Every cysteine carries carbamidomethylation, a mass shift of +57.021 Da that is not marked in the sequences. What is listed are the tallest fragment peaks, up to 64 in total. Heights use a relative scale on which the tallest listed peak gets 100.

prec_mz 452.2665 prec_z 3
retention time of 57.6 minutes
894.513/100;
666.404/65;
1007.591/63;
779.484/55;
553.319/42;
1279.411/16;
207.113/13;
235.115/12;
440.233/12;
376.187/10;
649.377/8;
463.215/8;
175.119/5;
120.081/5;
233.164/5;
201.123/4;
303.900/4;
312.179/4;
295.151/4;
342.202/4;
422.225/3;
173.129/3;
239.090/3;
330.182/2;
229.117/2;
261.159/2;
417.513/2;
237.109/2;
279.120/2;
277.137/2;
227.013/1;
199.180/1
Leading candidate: ISFLDILLQHR (prob. 0.99)
Mods: none; Elemental formula: C63H103N17O16; Precursor mass error: +0.6 ppm; Matched intensity: 88%; Bond coverage: 9 of 10; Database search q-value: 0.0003; Protein match: WW domain-containing protein (PPAR00522_LOCUS7118, A0A7S0UVU5); Protein positions: 85-95; Stretches of unproven order: I1-S2
Fragment assignments: 175.119 y1 | 312.179 y2 | 440.233 y3 | 553.319 y4 | 666.404 y5 | 779.484 y6 | 894.513 y7 | 1007.591 y8 | 201.123 b2 | 295.151 y2-17 | 422.225 y3-18 | 649.377 y5-17 | 330.182 b3-18 | 173.129 a2 | 229.117 internal LD | 233.164 internal FL-28 | 261.159 internal FL | 342.202 internal LDI | 376.187 internal FLD | 463.215 internal SFLD | 120.081 imm F

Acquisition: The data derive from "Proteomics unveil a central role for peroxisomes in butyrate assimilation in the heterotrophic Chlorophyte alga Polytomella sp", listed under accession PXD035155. Organism(s): Polytomella sp. SAG 198.80. Sample details: strain: SAG 198.80; material: cells; medium: HBP medium with butyrate (1 gC/L); time: exponential growth phase. Protease used: trypsin. Recorded on Q Exactive HF.